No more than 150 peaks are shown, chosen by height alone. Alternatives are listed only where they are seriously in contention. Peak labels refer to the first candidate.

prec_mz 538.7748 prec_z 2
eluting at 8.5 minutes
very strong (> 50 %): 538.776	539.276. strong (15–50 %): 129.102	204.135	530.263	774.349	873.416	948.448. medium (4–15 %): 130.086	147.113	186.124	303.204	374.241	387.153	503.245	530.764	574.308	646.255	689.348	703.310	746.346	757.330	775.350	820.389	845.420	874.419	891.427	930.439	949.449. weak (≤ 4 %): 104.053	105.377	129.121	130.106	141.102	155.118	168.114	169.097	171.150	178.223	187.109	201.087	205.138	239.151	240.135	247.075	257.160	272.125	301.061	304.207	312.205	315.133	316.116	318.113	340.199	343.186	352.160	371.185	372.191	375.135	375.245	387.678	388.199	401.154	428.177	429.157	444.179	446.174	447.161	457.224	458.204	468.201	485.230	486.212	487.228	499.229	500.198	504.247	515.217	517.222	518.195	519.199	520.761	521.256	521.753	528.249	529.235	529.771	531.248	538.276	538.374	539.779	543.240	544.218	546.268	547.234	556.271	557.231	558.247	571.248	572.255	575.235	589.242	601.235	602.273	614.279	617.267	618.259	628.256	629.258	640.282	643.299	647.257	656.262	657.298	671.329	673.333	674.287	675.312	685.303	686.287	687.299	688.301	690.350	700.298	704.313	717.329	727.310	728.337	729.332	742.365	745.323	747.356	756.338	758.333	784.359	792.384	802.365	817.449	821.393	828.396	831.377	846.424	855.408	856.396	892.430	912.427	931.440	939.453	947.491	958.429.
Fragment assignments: 147.113: y1 | 204.135: y2 | 303.204: y3 | 374.241: y4 | 689.348: y7 | 820.389: y8 | 891.427: y9 | 948.448: y10 | 186.124: b2 | 257.160: b3 | 388.199: b4 | 703.310: b7 | 352.160: b7(2+) | 774.349: b8 | 387.678: b8(2+) | 873.416: b9 | 930.439: b10 | 129.102: y1-H2O | 130.086: y1-NH3 | 187.109: y2-NH3 | 168.114: b2-H2O | 169.097: b2-NH3 | 239.151: b3-H2O | 240.135: b3-NH3 | 685.303: b7-H2O | 686.287: b7-NH3 | 756.338: b8-H2O | 855.408: b9-H2O | 856.396: b9-NH3 | 912.427: b10-H2O | 675.312: a7 | 845.420: a9 | 529.771: precursor-H2O(2+) | 530.263: precursor-NH3(2+) | 538.776: precursor(2+) | 201.087: internal-AE | 247.075: internal-MD | 272.125: internal-AEA | 316.116: internal-DAE | 318.113: internal-AMD | 375.135: internal-GAMD | 387.153: internal-DAEA | 104.053: imm. M | 130.106: y1-H2O+i | 205.138: y2+i | 304.207: y3+i | 375.245: y4+i | 530.764: precursor-NH3(2+)+i | 539.276: precursor(2+)+i | 539.779: precursor(2+)+2i | 690.350: y7+i | 704.313: b7+i | 775.350: b8+i | 821.393: y8+i | 846.424: a9+i | 874.419: b9+i | 892.430: y9+i | 931.440: b10+i | 949.449: y10+i
Peptide: KGAMDAEAVGK (secure)
Mods: none
Intensity explained: 80%
From protein: Uncharacterized protein (I4F81_008004, A0ACC3C6T6)
Location: 159-169
Observed mass: 1075.535 Da

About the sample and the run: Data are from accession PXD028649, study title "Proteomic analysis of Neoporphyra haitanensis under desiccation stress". This one is from Pyropia haitanensis. Sample details: material: thalli; treatment: desiccation to 5% relative water content. Digestion protease: trypsin. Measured on Orbitrap Fusion Lumos (HCD).